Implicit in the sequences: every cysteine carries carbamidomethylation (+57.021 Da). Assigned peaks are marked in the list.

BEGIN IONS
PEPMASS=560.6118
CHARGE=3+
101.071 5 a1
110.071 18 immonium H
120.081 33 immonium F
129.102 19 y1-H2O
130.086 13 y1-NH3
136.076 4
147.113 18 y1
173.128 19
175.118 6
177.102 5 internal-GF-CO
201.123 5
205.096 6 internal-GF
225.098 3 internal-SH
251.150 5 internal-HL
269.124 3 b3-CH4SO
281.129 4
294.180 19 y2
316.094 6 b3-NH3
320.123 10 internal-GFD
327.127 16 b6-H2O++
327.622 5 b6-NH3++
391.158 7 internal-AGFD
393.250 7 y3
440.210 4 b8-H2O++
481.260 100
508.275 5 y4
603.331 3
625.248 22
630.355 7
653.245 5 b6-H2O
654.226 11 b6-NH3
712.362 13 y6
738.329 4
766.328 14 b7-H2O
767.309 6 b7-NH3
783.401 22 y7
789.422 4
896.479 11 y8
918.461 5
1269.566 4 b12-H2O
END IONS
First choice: QGM(+15.99)NSHLLAGFDVFK (confidence 99%)
Molecular formula: C75H114N20O22S
Error: -0.1 ppm
Matched intensity: 61%
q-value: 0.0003
Precursor neutral mass: 1678.814 Da

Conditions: The protease used was trypsin. The instrument in this experiment was Q Exactive. Multiply charged fragments may be listed at their singly charged m/z, since the data were charge-deconvoluted.